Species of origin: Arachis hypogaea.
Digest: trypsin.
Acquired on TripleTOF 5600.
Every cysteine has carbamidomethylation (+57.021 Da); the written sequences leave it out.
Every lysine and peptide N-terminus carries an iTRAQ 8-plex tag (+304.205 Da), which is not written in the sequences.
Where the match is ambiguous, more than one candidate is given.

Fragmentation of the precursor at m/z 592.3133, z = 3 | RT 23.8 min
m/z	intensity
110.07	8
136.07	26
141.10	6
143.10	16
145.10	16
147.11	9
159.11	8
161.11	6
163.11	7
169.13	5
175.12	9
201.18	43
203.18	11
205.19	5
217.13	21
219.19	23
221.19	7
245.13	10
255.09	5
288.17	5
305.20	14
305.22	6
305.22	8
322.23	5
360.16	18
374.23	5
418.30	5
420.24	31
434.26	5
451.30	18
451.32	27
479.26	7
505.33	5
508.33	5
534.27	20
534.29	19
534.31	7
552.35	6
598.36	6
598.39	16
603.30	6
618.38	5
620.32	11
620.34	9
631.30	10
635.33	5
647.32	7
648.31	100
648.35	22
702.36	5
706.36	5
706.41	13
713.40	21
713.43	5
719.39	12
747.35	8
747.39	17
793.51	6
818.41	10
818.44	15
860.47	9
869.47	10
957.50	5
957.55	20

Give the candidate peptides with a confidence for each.
1. DNNVAPFDFK - very strong

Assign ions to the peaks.
y1 +K 451.32, y2 +F 598.39, y3 +D 713.40, y4 +F 860.47, y5 +P 957.55, y5²⁺ 479.26, b1 +D 420.24, b2 +N 534.29, b3 +N 648.31, b4 +V 747.39, b5 +A 818.44, b3-NH3 631.30, a3 620.34, a4 719.39, PFD internal 360.16, tag ion 305.22

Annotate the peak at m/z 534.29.
Ion: b2. m/z: 534.29. Corresponds to the first 2 residues (DN), charge 1+.

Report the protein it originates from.
Peroxidase (Ahy_A07g032674, A0A445C7I5), residues 235 to 244.

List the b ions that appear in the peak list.
b1, b2, b3, b4 and b5.

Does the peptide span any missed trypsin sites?
Missed sites: 0.